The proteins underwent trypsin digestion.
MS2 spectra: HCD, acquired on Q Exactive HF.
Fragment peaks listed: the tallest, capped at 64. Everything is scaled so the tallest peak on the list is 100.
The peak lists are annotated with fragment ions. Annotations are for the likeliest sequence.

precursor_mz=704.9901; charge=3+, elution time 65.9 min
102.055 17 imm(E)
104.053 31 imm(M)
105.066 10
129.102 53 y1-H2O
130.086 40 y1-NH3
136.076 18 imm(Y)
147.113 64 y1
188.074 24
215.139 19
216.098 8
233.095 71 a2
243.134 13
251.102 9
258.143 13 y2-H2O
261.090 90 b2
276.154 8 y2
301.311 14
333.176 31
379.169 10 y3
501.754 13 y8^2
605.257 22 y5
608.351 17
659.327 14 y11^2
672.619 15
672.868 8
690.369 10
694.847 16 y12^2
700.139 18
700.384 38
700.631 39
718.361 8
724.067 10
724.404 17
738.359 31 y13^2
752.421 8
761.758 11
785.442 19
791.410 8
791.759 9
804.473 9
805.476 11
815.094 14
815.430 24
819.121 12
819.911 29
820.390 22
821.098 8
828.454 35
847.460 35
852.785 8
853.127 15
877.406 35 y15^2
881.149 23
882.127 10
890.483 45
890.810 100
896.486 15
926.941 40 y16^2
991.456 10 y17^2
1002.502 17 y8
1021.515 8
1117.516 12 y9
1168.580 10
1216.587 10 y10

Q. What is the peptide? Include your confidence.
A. MEVDYSATVDQRLPECEK
Confidence: 99%

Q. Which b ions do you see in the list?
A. b2.

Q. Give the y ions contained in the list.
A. y1, y2, y3, y5, y8, y9, y10, y11, y12, y13, y15, y16 and y17.

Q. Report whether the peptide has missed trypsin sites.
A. 1; cleavage was missed after R12.

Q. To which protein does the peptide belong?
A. 26S proteasome non-ATPase regulatory subunit 12 (Psmd12, Q9D8W5), residues 16 to 33.